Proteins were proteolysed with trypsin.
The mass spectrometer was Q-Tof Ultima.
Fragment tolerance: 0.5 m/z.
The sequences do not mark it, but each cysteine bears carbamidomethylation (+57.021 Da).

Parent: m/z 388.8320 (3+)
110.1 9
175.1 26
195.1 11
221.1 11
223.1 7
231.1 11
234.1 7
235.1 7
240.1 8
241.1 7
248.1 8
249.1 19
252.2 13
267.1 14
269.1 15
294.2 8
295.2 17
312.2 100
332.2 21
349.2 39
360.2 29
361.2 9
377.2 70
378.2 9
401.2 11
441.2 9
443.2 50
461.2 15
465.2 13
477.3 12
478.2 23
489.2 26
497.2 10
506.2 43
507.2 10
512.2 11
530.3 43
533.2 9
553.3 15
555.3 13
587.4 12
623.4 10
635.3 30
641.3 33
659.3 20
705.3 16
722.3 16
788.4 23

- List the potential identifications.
  1. (pyro)-QQHEESMHR - very high, 99%

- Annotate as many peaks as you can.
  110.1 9 immonium H
175.1 26 y1
195.1 11 none
221.1 11 none
223.1 7 b2-NH3
231.1 11 none
234.1 7 none
235.1 7 none
240.1 8 b2
241.1 7 none
248.1 8 none
249.1 19 none
252.2 13 none
267.1 14 none
269.1 15 none
294.2 8 y2-H2O
295.2 17 y2-NH3
312.2 100 y2
332.2 21 none
349.2 39 a3
360.2 29 b3-NH3
361.2 9 b3-NH3 M+1
377.2 70 b3
378.2 9 b3 M+1
401.2 11 none
441.2 9 none
443.2 50 y3
461.2 15 none
465.2 13 none
477.3 12 none
478.2 23 none
489.2 26 none
497.2 10 none
506.2 43 b4
507.2 10 b4 M+1
512.2 11 y4-H2O
530.3 43 y4
533.2 9 none
553.3 15 none
555.3 13 none
587.4 12 none
623.4 10 none
635.3 30 b5
641.3 33 none
659.3 20 y5
705.3 16 none
722.3 16 b6
788.4 23 y6